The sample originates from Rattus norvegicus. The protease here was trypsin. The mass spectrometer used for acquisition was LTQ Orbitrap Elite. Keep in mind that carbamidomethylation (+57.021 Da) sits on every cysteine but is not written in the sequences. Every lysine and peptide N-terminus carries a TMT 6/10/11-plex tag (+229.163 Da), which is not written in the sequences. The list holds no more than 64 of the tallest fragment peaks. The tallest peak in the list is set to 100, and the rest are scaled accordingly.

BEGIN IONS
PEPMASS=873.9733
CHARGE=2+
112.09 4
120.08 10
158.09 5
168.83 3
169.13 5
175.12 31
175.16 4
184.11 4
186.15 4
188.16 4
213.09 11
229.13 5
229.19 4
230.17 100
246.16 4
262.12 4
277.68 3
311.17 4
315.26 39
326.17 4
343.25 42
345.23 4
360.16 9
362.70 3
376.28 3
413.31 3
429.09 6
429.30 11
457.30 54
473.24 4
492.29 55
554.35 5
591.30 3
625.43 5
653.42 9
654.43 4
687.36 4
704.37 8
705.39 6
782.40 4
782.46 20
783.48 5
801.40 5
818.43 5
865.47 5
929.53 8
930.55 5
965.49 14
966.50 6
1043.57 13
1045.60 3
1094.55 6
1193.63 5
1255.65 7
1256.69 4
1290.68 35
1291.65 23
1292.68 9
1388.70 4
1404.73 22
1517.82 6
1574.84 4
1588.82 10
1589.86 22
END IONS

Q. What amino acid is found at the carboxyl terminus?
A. Arginine [R].

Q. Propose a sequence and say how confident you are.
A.
#1 INPVEFNPDFVAR - 0.99

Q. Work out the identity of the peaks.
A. 112.09 is imm(R-NH3) | 120.08 is imm(F) | 158.09 is y_1-NH3 | 175.12 is y_1 | 213.09 is internal PD | 229.13 is y_2-NH3 | 230.17 is intact tag | 246.16 is y_2 | 262.12 is internal FN | 311.17 is internal NPV | 315.26 is a_1 | 326.17 is internal PVE | 343.25 is b_1 | 345.23 is y_3 | 360.16 is internal PDF | 429.30 is a_2 | 457.30 is b_2 | 473.24 is internal PVEF | 492.29 is y_4 | 554.35 is b_3 | 653.42 is b_4 | 704.37 is y_6 | 782.46 is b_5 | 929.53 is b_6 | 965.49 is y_8 | 1043.57 is b_7 | 1255.65 is b_9